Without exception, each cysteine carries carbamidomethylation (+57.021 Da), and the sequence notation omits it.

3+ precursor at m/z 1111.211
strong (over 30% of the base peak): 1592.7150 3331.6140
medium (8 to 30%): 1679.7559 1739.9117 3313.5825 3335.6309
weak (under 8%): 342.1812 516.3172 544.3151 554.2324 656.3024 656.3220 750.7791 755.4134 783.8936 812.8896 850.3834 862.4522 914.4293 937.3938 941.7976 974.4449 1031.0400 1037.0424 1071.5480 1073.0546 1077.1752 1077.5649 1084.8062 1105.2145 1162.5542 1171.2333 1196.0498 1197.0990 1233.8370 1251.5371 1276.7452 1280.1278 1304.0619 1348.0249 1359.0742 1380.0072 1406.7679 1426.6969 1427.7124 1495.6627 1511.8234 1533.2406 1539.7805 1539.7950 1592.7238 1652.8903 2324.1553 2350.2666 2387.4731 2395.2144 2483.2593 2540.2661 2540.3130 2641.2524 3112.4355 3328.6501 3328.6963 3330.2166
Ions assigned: 937.3938 is y9+; 1251.5371 is y12+; 1495.6627 is y14+; 1592.7150 is y15+; 1679.7559 is y16+; 2641.2524 is y24+; 544.3151 is b5+; 1426.6969 is b12+; 1539.7950 is b13+; 1652.8903 is b14+; 1739.9117 is b15+; 2324.1553 is b20+; 2395.2144 is b21+; 516.3172 is a5+; 1105.2145 is prec-H2O+++; 3331.6140 is prec+; 342.1812 is internal PPF; 656.3220 is internal PPFGWA; 1427.7124 is b12+ 13C
Call: APVYLFEQVQHNLLSPPFGWASGSQDSNSR
Conf.: 90%
Mods: none
Chemical formula: C150H219N41O46
Calculated mass: 3330.6058 Da
Matched intensity: 57%
Backbone bonds with an ion: 10 of 29
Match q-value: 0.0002
Organism: Homo sapiens
Neutral mass: 3330.611 Da
Order taken from the database: A1-L5, E7-N12, P17-F18, G19-W20, S22-R30

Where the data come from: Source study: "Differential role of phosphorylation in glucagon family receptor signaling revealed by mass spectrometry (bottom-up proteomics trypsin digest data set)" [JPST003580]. The sample was prepared from Homo sapiens. Sample details: strain: FreeStyle 293-F; material: cells; treatment: vehicle (DMSO); time: 10 min. For digestion, trypsin was used.